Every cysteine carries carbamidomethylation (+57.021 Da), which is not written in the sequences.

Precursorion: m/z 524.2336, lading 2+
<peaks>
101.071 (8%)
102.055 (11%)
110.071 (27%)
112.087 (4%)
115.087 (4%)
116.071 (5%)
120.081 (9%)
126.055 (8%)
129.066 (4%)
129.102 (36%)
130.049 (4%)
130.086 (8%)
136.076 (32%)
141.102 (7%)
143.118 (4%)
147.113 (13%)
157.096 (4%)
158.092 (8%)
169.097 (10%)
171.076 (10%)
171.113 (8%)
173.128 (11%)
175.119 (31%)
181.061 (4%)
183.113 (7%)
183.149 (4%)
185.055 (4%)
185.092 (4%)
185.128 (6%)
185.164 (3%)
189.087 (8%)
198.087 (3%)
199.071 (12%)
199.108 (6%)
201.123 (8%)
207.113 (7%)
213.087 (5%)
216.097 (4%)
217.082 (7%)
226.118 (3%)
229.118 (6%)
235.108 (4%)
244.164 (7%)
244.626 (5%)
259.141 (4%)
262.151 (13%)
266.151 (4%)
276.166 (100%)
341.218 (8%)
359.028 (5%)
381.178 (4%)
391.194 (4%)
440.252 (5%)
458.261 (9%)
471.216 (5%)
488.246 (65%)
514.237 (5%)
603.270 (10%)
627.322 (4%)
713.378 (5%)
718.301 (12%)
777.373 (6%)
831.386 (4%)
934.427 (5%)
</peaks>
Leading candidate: ESLDDPDTR
Probability correct: 99%
Not ruled out: none found
Modified residues: none; Monoisotopic mass: 1046.4516 Da; Intensity explained: 50%; Bonds covered: 7 of 8; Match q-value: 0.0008; Neutral mass: 1046.453 Da; Residues the ladder does not order: E1-S2
Interpreted peaks:
| m/z | ion |
|---|---|
| 276.17 | y2 |
| 488.25 | y4 |
| 175.12 | y1 |
| 718.30 | y6 |
| 199.07 | b2-H2O |
| 173.13 | SL-CO internal |
| 102.06 | a1 |
| 603.27 | y5 |
| 189.09 | a2 |
| 158.09 | y1-NH3 |
| 201.12 | SL internal |
| 217.08 | b2 |
| 183.11 | SL-H2O internal |
| 229.12 | LD internal |
| 244.63 | y4++ |
| 213.09 | DP internal |
| 471.22 | y4-NH3 |
| 259.14 | y2-NH3 |
| 831.39 | y7 |
| 112.09 | imm R-NH3 |
| 185.09 | DP-CO internal |
| 391.19 | y3 |

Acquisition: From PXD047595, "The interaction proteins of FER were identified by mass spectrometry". Derived from Arabidopsis thaliana. Immunoprecipitation-mass spectrometry was used to identify proteins interacting with the receptor-like kinase FERONIA in Arabidopsis, using FER-GFP transgenic plants. A control pull-down was compared with FER-GFP pull-downs at 0 h and 6 h. Recorded for this sample: genotype: FER-GFP transgenic; treatment: FER-GFP pull-down. Protease for the digest: trypsin. Note that the data were acquired on Q Exactive Plus with HCD fragmentation.